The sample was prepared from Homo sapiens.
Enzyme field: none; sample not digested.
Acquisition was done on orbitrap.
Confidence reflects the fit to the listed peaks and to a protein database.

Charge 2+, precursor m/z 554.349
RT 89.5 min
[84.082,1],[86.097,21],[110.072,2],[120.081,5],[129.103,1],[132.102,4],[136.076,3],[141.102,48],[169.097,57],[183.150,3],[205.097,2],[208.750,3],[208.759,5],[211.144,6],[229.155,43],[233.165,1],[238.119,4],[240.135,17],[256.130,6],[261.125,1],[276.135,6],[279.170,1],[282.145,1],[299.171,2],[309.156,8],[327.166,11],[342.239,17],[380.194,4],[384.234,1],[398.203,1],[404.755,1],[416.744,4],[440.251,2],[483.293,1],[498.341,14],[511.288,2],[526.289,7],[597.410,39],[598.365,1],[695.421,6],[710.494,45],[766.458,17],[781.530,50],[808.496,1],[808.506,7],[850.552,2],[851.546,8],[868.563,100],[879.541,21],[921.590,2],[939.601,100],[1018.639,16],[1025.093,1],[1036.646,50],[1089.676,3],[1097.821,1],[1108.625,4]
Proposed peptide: APASALVRIPL (firm)
Modifications: none
Monoisotopic mass: 1106.6812 Da
Explained intensity: 91%
Bond coverage: 10 of 10
Protein match: Cathepsin D (CTSD, P07339)
Protein positions: 16-26
Protein's organism: Homo sapiens
Precursor neutral mass: 1106.683 Da
Explained peaks: 86.097 = imm L/I; 132.102 = y1; 141.102 = a2; 169.097 = b2; 211.144 = y2-H2O; 229.155 = y2; 238.119 = int PAS-H2O; 240.135 = b3; 256.130 = int PAS; 299.171 = a4; 309.156 = b4-H2O; 327.166 = b4; 342.239 = y3; 380.194 = b5-H2O; 398.203 = b5; 440.251 = int PASAL; 483.293 = a6; 498.341 = y4; 511.288 = b6; 597.410 = y5; 710.494 = y6; 766.458 = b8; 781.530 = y7; 850.552 = y8-H2O; 851.546 = a9; 868.563 = y8; 879.541 = b9; 921.590 = y9-H2O; 939.601 = y9; 1018.639 = y10-H2O; 1036.646 = y10